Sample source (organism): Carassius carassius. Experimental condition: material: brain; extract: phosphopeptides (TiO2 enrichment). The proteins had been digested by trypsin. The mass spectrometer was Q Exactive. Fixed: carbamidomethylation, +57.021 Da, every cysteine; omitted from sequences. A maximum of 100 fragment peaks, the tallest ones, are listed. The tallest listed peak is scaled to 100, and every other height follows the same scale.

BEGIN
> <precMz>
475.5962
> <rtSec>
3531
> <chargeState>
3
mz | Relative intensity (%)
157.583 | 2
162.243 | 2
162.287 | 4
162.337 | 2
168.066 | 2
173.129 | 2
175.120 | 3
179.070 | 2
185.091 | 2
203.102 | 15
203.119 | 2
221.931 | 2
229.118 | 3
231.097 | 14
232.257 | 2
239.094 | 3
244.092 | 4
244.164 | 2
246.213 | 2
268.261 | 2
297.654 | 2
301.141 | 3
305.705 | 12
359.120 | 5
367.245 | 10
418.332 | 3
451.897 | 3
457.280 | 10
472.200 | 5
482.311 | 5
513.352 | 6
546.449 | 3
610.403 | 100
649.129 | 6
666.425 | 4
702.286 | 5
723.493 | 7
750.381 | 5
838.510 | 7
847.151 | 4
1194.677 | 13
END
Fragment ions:
244.164 y2+
513.352 y4+
610.403 y5+
305.705 y5++
723.493 y6+
838.510 y7+
1194.677 y10+
231.097 b2+
702.286 b6+
203.102 a2+
229.118 int. LD
244.092 int. DQ
359.120 int. DQD
367.245 int. PLR
472.200 int. LDQD
Assignment: TELDQDLPLRPK (secure)
Modified residues: none | Formula: C62H105N17O21 | Theoretical neutral mass: 1423.7671 Da | Mass error: -0.2 ppm | Matched intensity: 72% | Bond coverage: 6 of 11 | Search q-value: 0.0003 | Order not shown by the fragments: T1-E2, L3-Q5, L9-R10, P11-K12